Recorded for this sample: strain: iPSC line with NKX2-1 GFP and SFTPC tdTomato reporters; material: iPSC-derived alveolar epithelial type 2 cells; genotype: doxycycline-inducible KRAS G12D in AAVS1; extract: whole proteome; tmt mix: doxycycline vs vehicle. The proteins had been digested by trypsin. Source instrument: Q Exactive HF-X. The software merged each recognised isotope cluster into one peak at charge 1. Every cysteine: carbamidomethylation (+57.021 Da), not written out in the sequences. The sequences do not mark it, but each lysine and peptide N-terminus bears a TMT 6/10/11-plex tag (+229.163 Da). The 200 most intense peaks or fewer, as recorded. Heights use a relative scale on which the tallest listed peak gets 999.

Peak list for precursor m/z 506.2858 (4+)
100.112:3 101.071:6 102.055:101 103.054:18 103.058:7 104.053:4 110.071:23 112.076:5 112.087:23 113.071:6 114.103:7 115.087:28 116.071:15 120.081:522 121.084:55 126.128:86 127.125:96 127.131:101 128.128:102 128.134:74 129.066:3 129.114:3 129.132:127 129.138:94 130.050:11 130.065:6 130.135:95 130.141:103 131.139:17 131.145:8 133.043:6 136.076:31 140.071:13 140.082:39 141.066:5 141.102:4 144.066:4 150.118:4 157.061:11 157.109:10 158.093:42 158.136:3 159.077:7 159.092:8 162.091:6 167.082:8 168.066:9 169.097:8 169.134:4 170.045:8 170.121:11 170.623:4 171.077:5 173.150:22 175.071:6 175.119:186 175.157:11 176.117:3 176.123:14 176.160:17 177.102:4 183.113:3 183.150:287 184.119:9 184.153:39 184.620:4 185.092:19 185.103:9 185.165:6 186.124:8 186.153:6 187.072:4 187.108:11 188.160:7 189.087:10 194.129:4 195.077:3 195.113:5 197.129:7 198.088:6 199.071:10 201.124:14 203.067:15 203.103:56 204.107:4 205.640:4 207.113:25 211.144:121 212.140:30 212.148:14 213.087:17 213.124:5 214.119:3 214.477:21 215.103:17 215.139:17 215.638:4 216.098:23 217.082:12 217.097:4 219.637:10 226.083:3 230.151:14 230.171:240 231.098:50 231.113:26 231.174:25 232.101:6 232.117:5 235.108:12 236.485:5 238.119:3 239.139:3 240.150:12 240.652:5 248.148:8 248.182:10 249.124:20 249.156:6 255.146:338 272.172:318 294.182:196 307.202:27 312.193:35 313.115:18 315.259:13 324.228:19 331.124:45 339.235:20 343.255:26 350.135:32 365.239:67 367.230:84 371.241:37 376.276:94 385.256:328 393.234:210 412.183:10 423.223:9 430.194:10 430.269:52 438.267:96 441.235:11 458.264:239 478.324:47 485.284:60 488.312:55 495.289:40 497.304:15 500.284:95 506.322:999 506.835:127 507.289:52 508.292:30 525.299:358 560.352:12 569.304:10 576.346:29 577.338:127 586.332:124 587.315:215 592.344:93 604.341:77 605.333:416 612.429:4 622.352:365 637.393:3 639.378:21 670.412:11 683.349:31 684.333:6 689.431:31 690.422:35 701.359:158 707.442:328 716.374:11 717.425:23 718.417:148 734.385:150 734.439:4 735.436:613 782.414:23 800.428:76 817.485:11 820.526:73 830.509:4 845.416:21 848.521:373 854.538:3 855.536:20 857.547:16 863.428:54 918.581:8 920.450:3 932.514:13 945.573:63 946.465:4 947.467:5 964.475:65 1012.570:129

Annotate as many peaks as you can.
102.055: immonium E | 103.058: immonium E iso1 | 110.071: immonium H | 112.087: immonium R-NH3 | 120.081: immonium F | 121.084: immonium F iso1 | 126.128: reporter ion | 127.125: reporter ion | 127.131: reporter ion | 128.128: reporter ion | 128.134: reporter ion | 129.114: immonium R | 129.132: reporter ion | 129.138: reporter ion | 130.135: reporter ion | 130.141: reporter ion | 131.139: reporter ion | 131.145: reporter ion | 141.066: AS-H2O internal | 157.109: y1-H2O | 158.093: y1-NH3 | 159.077: AS internal | 167.082: SP-H2O internal | 175.071: SD-CO internal | 175.119: y1 | 176.123: y1 iso1 | 183.150: PI-CO internal | 184.119: b1++ | 184.153: PI-CO internal iso1 | 184.620: b1++ iso1 | 185.092: SP internal | 197.129: IT-H2O internal | 203.067: SD internal | 203.103: TE-CO internal | 204.107: TE-CO internal iso1 | 207.113: FS-CO internal | 211.144: PI internal | 212.148: PI internal iso1 | 213.087: TE-H2O internal | 215.139: IT internal | 217.097: FS-H2O internal | 219.637: b2++ | 230.171: cleaved tag | 231.098: TE internal | 231.174: cleaved tag iso1 | 232.101: TE internal iso1 | 235.108: FS internal | 255.146: y2-NH3 | 272.172: y2 | 294.182: PIT-H2O internal | 312.193: PIT internal | 324.228: PIL internal | 339.235: a1 | 350.135: FSD internal | 367.230: b1 | 385.256: y3 | 438.267: b2 | 441.235: PITE internal | 497.304: a3 | 500.284: y4 | 525.299: b3 | 569.304: y5-H2O | 587.315: y5 | 604.341: b4-H2O | 622.352: b4 | 707.442: a5 | 716.374: y6-H2O | 717.425: b5-H2O | 718.417: b11++ | 734.385: y6 | 735.436: b5 | 820.526: a6 | 830.509: b6-H2O | 845.416: y7-H2O | 848.521: b6 | 863.428: y7 | 945.573: b7 | 946.465: y8-H2O | 964.475: y8

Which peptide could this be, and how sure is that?
HASPILPITEFSDIPR
Confidence: almost certain, 99%

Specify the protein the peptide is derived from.
Lamina-associated polypeptide 2, isoforms beta/gamma (TMPO, P42167), residues 304 to 319.

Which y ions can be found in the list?
y1, y2, y3, y4, y5, y6, y7 and y8.